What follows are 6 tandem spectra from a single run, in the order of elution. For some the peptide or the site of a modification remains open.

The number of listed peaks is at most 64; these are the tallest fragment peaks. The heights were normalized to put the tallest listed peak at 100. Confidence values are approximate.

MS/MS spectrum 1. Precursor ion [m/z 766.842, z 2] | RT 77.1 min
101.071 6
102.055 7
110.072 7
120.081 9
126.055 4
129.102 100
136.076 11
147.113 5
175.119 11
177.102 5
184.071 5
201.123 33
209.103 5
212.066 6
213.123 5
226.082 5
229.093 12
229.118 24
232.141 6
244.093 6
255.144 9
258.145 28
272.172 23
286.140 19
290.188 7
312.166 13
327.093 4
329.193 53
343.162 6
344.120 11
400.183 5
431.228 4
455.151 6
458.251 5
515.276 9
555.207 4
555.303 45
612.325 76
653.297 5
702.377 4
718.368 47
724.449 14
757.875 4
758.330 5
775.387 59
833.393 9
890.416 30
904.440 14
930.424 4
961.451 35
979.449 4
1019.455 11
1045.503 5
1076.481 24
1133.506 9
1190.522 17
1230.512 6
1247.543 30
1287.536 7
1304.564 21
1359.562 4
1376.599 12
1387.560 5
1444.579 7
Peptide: VENNDAD(cam)YPWPR - 60% / none of these - 40%
Observed mass: 1531.669 Da
Identified fragments:
101.071 6 ?
102.055 7 Imm-E
110.072 7 ?
120.081 9 ?
126.055 4 ?
129.102 100 ?
136.076 11 Imm-Y
147.113 5 ?
175.119 11 y1
177.102 5 ?
184.071 5 ?
201.123 33 a2
209.103 5 ?
212.066 6 ?
213.123 5 ?
226.082 5 ?
229.093 12 ?
229.118 24 b2
232.141 6 ?
244.093 6 ?
255.144 9 y2-17
258.145 28 ?
272.172 23 y2
286.140 19 ?
290.188 7 ?
312.166 13 ?
327.093 4 ?
329.193 53 ?
343.162 6 b3
344.120 11 internal-NND
400.183 5 ?
431.228 4 ?
455.151 6 ?
458.251 5 y3
515.276 9 ?
555.207 4 b5-17
555.303 45 y4
612.325 76 ?
653.297 5 ?
702.377 4 ?
718.368 47 y5
724.449 14 ?
757.875 4 ?
758.330 5 precursor-17(2+)
775.387 59 ?
833.393 9 ?
890.416 30 y6
904.440 14 ?
930.424 4 ?
961.451 35 y7
979.449 4 ?
1019.455 11 ?
1045.503 5 ?
1076.481 24 y8
1133.506 9 ?
1190.522 17 y9
1230.512 6 ?
1247.543 30 ?
1287.536 7 y10-17
1304.564 21 y10
1359.562 4 ?
1376.599 12 ?
1387.560 5 ?
1444.579 7 ?

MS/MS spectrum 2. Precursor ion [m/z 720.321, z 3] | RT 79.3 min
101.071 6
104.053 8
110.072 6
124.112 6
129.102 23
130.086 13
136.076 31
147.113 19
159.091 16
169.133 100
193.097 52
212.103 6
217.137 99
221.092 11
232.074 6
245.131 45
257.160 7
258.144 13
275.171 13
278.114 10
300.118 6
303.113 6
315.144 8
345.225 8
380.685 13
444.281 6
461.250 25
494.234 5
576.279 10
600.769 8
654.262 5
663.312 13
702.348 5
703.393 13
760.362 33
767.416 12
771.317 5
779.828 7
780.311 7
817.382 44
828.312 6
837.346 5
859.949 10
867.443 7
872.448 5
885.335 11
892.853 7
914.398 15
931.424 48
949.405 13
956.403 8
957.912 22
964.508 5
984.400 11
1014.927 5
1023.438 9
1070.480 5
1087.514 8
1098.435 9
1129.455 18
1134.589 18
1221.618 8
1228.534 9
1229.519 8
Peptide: LMLQDHC(cam)C(pam)GVNGPSDWQK - 75% / none of these - 25%
Observed mass: 2157.941 Da
Identified fragments:
101.071 6 Imm-Q
104.053 8 Imm-M
110.072 6 Imm-H
124.112 6 ?
129.102 23 y1-18
130.086 13 y1-17
136.076 31 ?
147.113 19 y1
159.091 16 Imm-W
169.133 100 ?
193.097 52 ?
212.103 6 ?
217.137 99 a2
221.092 11 ?
232.074 6 internal-C(pam)G
245.131 45 b2
257.160 7 y2-18
258.144 13 y2-17
275.171 13 y2
278.114 10 ?
300.118 6 internal-PSD
303.113 6 ?
315.144 8 internal-WQ
345.225 8 ?
380.685 13 y6(2+)
444.281 6 ?
461.250 25 y3
494.234 5 internal-LQDH
576.279 10 y4
600.769 8 ?
654.262 5 ?
663.312 13 y5
702.348 5 ?
703.393 13 ?
760.362 33 y6
767.416 12 ?
771.317 5 y13-17(2+)
779.828 7 y13(2+)
780.311 7 ?
817.382 44 y7
828.312 6 ?
837.346 5 y14(2+)
859.949 10 ?
867.443 7 ?
872.448 5 ?
885.335 11 ?
892.853 7 y15-17(2+)
914.398 15 y8-17
931.424 48 y8
949.405 13 y16-17(2+)
956.403 8 ?
957.912 22 y16(2+)
964.508 5 ?
984.400 11 ?
1014.927 5 y17-17(2+)
1023.438 9 y17(2+)
1070.480 5 y10-17
1087.514 8 y10
1098.435 9 ?
1129.455 18 b9
1134.589 18 ?
1221.618 8 ?
1228.534 9 b10
1229.519 8 ?

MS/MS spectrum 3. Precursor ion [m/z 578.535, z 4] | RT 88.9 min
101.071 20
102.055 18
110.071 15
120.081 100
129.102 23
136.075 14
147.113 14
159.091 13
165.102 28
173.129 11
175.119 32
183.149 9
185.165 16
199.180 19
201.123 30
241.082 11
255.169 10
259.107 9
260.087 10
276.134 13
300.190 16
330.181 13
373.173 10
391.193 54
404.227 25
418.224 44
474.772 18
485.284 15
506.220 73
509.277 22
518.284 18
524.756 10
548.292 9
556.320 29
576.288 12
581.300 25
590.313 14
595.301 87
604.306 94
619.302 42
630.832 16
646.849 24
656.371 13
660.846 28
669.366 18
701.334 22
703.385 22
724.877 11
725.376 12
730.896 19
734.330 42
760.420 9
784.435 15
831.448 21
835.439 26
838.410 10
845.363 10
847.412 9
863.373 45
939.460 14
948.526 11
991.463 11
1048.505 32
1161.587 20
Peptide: IRELEGHISD(cam)LQEDLDSER - 90%
Observed mass: 2310.111 Da
Identified fragments:
101.071 20 Imm-Q
102.055 18 Imm-E
110.071 15 Imm-H
120.081 100 ?
129.102 23 ?
136.075 14 ?
147.113 14 ?
159.091 13 ?
165.102 28 ?
173.129 11 internal-IS-28
175.119 32 y1
183.149 9 ?
185.165 16 ?
199.180 19 ?
201.123 30 internal-IS
241.082 11 ?
255.169 10 ?
259.107 9 ?
260.087 10 internal-SD(cam)
276.134 13 ?
300.190 16 ?
330.181 13 ?
373.173 10 internal-ISD(cam)
391.193 54 y3
404.227 25 ?
418.224 44 b7(2+)
474.772 18 ?
485.284 15 ?
506.220 73 y4
509.277 22 b9-18(2+)
518.284 18 b9(2+)
524.756 10 ?
548.292 9 ?
556.320 29 ?
576.288 12 ?
581.300 25 ?
590.313 14 ?
595.301 87 b10-18(2+)
604.306 94 b10(2+)
619.302 42 y5
630.832 16 ?
646.849 24 ?
656.371 13 ?
660.846 28 b11(2+)
669.366 18 ?
701.334 22 ?
703.385 22 ?
724.877 11 b12(2+)
725.376 12 b12(2+) M+1
730.896 19 ?
734.330 42 y6
760.420 9 ?
784.435 15 ?
831.448 21 ?
835.439 26 b7
838.410 10 ?
845.363 10 y7-18
847.412 9 ?
863.373 45 y7
939.460 14 ?
948.526 11 b8
991.463 11 ?
1048.505 32 ?
1161.587 20 ?

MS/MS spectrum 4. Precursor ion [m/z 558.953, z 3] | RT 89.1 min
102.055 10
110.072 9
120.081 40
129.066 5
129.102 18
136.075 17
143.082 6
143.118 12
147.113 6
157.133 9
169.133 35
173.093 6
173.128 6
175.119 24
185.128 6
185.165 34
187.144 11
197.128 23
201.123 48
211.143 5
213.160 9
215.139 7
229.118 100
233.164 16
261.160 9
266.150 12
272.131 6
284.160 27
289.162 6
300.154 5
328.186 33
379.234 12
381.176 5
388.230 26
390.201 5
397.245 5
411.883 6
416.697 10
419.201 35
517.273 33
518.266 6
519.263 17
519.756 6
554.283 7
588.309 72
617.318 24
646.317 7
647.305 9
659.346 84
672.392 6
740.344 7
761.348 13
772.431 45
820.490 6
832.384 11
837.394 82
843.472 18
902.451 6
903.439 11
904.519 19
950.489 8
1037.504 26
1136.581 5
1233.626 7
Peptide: FLEQQN(deam)AALAAEVNR - 60% / FLEQQ(deam)NAALAAEVNR - 30% / FLEQ(deam)QNAALAAEVNR - 5%
Same sequence; the site is what is uncertain.
Observed mass: 1673.837 Da
Identified fragments (best match):
102.055 10 Imm-E
110.072 9 ?
120.081 40 Imm-F
129.066 5 ?
129.102 18 ?
136.075 17 ?
143.082 6 ?
143.118 12 ?
147.113 6 ?
157.133 9 ?
169.133 35 ?
173.093 6 ?
173.128 6 ?
175.119 24 y1
185.128 6 ?
185.165 34 ?
187.144 11 ?
197.128 23 ?
201.123 48 ?
211.143 5 ?
213.160 9 ?
215.139 7 ?
229.118 100 ?
233.164 16 a2
261.160 9 b2
266.150 12 ?
272.131 6 ?
284.160 27 ?
289.162 6 y2
300.154 5 internal-AEV
328.186 33 ?
379.234 12 ?
381.176 5 ?
388.230 26 y3
390.201 5 b3
397.245 5 ?
411.883 6 ?
416.697 10 ?
419.201 35 ?
517.273 33 y4
518.266 6 b4
519.263 17 ?
519.756 6 ?
554.283 7 ?
588.309 72 y5
617.318 24 ?
646.317 7 b5
647.305 9 ?
659.346 84 y6
672.392 6 ?
740.344 7 ?
761.348 13 b6
772.431 45 y7
820.490 6 ?
832.384 11 b7
837.394 82 ?
843.472 18 y8
902.451 6 ?
903.439 11 ?
904.519 19 ?
950.489 8 ?
1037.504 26 ?
1136.581 5 ?
1233.626 7 ?

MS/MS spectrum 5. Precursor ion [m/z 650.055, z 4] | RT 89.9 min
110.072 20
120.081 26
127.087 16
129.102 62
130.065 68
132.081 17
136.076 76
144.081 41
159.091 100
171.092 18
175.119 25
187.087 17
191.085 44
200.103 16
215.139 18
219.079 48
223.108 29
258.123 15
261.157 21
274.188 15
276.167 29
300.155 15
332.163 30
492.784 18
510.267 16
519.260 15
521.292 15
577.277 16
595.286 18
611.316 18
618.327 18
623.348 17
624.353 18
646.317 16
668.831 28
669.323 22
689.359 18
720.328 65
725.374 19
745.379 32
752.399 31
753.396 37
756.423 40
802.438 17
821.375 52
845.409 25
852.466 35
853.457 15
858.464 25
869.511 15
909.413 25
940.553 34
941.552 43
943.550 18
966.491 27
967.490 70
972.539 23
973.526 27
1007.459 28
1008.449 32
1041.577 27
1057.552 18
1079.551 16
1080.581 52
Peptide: HQ(deam)IQSYTC(cam)EIDALKGTNDSLM(ox)R - 45% / HQIQ(deam)SYTC(cam)EIDALKGTNDSLM(ox)R - 35% / none of these - 20%
Same sequence; the site is what is uncertain.
Observed mass: 2596.191 Da
Identified fragments (best match):
110.072 20 Imm-H
120.081 26 ?
127.087 16 ?
129.102 62 ?
130.065 68 ?
132.081 17 ?
136.076 76 Imm-Y
144.081 41 ?
159.091 100 ?
171.092 18 ?
175.119 25 y1
187.087 17 ?
191.085 44 ?
200.103 16 ?
215.139 18 ?
219.079 48 ?
223.108 29 ?
258.123 15 ?
261.157 21 ?
274.188 15 ?
276.167 29 ?
300.155 15 ?
332.163 30 ?
492.784 18 ?
510.267 16 ?
519.260 15 y9(2+)
521.292 15 ?
577.277 16 b5-18
595.286 18 b5
611.316 18 y11(2+)
618.327 18 ?
623.348 17 ?
624.353 18 ?
646.317 16 ?
668.831 28 y12(2+)
669.323 22 ?
689.359 18 ?
720.328 65 ?
725.374 19 y13(2+)
745.379 32 ?
752.399 31 ?
753.396 37 ?
756.423 40 ?
802.438 17 ?
821.375 52 ?
845.409 25 y8-64
852.466 35 ?
853.457 15 ?
858.464 25 ?
869.511 15 ?
909.413 25 y8
940.553 34 ?
941.552 43 ?
943.550 18 ?
966.491 27 ?
967.490 70 ?
972.539 23 ?
973.526 27 ?
1007.459 28 ?
1008.449 32 ?
1041.577 27 ?
1057.552 18 ?
1079.551 16 ?
1080.581 52 ?

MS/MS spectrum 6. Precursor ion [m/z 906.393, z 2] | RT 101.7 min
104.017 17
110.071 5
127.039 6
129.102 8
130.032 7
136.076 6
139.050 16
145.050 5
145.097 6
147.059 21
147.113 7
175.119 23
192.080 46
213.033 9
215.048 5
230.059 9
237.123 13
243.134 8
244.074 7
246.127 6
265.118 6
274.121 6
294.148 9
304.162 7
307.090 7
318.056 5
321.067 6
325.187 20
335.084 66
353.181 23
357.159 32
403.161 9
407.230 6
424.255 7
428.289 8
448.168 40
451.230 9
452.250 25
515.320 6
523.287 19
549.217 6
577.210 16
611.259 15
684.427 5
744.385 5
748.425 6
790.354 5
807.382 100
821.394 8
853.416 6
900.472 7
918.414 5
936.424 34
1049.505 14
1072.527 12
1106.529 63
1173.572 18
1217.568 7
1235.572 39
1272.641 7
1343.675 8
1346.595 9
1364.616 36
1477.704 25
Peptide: C(pam)C(cam)LEEGLEPVC(cam)FER - 90%
Observed mass: 1810.771 Da
Identified fragments:
104.017 17 ?
110.071 5 ?
127.039 6 ?
129.102 8 ?
130.032 7 ?
136.076 6 ?
139.050 16 ?
145.050 5 ?
145.097 6 ?
147.059 21 a1
147.113 7 ?
175.119 23 y1
192.080 46 ?
213.033 9 ?
215.048 5 ?
230.059 9 ?
237.123 13 ?
243.134 8 internal-LE
244.074 7 ?
246.127 6 internal-C(cam)L-28
265.118 6 ?
274.121 6 internal-C(cam)L
294.148 9 ?
304.162 7 y2
307.090 7 a2
318.056 5 ?
321.067 6 ?
325.187 20 ?
335.084 66 b2
353.181 23 ?
357.159 32 internal-PVC(cam)
403.161 9 internal-C(cam)LE
407.230 6 ?
424.255 7 ?
428.289 8 ?
448.168 40 b3
451.230 9 y3
452.250 25 ?
515.320 6 ?
523.287 19 ?
549.217 6 a4
577.210 16 b4
611.259 15 y4
684.427 5 ?
744.385 5 ?
748.425 6 ?
790.354 5 y6-17
807.382 100 y6
821.394 8 ?
853.416 6 ?
900.472 7 ?
918.414 5 y7-18
936.424 34 y7
1049.505 14 y8
1072.527 12 ?
1106.529 63 y9
1173.572 18 ?
1217.568 7 y10-18
1235.572 39 y10
1272.641 7 ?
1343.675 8 ?
1346.595 9 y11-18
1364.616 36 y11
1477.704 25 y12

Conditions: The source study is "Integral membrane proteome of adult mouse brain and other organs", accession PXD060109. Taxon: Mus musculus. Conditions of this sample: genotype: wild type; material: bladder; extract: integral membrane fraction (carbonate-extracted); time: adult. The proteins underwent trypsin digestion.